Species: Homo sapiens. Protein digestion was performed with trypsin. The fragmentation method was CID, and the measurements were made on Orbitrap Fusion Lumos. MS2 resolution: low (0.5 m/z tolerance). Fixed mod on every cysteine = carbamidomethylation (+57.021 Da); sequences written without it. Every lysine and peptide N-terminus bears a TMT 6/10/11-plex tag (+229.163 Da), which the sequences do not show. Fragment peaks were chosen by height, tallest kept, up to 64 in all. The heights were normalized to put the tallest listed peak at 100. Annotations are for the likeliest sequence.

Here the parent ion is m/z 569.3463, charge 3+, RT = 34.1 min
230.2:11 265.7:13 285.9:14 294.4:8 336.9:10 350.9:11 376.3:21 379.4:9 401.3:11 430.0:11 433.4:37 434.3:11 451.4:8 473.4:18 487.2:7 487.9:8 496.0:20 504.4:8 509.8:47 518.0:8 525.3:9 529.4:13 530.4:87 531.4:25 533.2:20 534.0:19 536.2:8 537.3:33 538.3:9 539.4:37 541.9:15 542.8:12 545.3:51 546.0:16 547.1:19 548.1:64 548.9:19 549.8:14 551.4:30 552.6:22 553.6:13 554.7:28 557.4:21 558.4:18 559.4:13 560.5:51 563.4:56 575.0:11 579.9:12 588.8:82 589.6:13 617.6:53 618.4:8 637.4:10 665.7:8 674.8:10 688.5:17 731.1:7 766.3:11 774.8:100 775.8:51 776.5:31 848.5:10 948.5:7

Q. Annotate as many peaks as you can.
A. 294.4 b1 2+, 350.9 b2 2+, 376.3 y1, 401.3 b3 2+, 430.0 b4 2+, 433.4 y2, 434.3 y2 M+1, 509.8 b5 2+, 530.4 y3, 531.4 y3 M+1, 545.3 b6 2+, 560.5 y9 2+, 563.4 precursor-H2O 3+, 588.8 b7 2+, 617.6 y4, 637.4 b8 2+, 688.5 y5, 848.5 y6

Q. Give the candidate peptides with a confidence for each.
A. KITGCASPGK
Est. probability: 99%